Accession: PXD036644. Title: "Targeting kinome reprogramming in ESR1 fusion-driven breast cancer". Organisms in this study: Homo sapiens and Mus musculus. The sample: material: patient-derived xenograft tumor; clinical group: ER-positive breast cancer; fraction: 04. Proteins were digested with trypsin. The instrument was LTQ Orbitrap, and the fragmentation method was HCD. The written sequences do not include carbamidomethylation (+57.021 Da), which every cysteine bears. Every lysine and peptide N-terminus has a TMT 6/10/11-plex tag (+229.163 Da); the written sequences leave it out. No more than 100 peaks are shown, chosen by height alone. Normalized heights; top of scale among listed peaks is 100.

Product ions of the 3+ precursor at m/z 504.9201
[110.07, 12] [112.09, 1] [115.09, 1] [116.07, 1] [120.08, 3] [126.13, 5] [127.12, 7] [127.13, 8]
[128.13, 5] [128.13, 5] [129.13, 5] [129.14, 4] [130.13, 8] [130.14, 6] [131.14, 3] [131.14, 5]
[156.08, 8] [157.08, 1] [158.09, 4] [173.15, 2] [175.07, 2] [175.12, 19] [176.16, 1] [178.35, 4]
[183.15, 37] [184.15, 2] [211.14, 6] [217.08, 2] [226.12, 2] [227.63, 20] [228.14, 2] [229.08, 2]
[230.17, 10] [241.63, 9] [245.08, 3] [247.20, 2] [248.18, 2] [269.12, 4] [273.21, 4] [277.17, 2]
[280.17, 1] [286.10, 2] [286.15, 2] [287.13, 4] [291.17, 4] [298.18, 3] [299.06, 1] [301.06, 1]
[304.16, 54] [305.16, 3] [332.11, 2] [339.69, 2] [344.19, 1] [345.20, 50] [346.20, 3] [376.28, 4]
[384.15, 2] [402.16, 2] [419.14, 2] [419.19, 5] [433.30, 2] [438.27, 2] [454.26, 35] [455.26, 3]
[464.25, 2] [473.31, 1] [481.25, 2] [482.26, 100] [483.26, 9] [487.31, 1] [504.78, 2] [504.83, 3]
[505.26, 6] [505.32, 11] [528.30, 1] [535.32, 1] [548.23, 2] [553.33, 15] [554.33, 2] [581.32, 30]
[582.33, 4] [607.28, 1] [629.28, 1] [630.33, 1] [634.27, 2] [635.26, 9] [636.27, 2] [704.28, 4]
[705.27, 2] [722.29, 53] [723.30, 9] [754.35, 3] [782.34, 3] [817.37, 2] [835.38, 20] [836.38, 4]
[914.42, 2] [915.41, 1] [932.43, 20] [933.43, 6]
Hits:
1. DHVPISSEDER, probability 99%
Matched intensity: 85%; Bond coverage: 10 of 10; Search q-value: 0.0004; Taxon: Homo sapiens; Specificity: one end was not made by the enzyme
Interpreted peaks: 482.26 b2; 304.16 y2; 722.29 y6; 345.20 b1; 183.15 PI-CO internal; 454.26 a2; 581.32 b3; 932.43 y8; 835.38 y7; 175.12 y1; 553.33 a3; 110.07 immonium H; 230.17 whole tag; 723.30 y6 13C; 241.63 b2²⁺; 483.26 b2 13C; 635.26 y5; 127.13 reporter ion; 130.13 reporter ion; 127.12 reporter ion; 211.14 PI internal; 130.14 reporter ion; 933.43 y8 13C; 126.13 reporter ion; 419.19 y3; 128.13 reporter ion; 131.14 reporter ion; 129.13 reporter ion; 128.13 reporter ion; 582.33 b3 13C; 158.09 y1-NH3; 836.38 y7 13C; 287.13 y2-NH3; 704.28 y6-H2O; 291.17 b3²⁺; 129.14 reporter ion; 455.26 a2 13C; 298.18 PIS internal; 245.08 ED internal; 305.16 y2 13C; 346.20 b1 13C; 131.14 reporter ion; 286.15 y2-H2O; 419.14 SSED internal; 914.42 y8-H2O; 402.16 y3-NH3; 217.08 SE internal; 548.23 y4; 817.37 y7-H2O; 464.25 b2-H2O; 554.33 a3 13C; 332.11 SED internal; 184.15 PI-CO internal 13C; 705.27 y6-NH3; 175.07 SS internal; 339.69 b4²⁺; 636.27 y5 13C; 629.28 PISSED internal; 112.09 immonium R-NH3; 280.17 PIS-H2O internal; 915.41 y8-NH3